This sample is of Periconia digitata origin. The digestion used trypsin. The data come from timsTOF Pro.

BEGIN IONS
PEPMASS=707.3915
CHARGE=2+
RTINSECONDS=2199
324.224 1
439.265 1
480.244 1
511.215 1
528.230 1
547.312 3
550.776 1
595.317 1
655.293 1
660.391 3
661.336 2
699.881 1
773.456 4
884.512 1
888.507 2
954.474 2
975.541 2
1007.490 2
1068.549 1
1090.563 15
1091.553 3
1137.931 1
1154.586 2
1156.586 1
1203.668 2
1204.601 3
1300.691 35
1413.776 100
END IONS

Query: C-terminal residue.
K, lysine.

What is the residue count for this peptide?
Residues: 13.

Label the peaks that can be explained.
b3 at 324.224 | int PIDSD at 528.230 | y5 at 547.312 | y6 at 660.391 | y8 at 888.507 | y9 at 975.541 | y10 at 1090.563 | b11 at 1154.586 | y11 at 1203.668 | y12 at 1300.691 | p at 1413.776

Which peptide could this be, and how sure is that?
LPIDSDLLAESLK, secure, 99%

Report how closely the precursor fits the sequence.
The error is -5.5 ppm relative to the theoretical m/z of 707.3954.

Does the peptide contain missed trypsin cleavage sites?
No.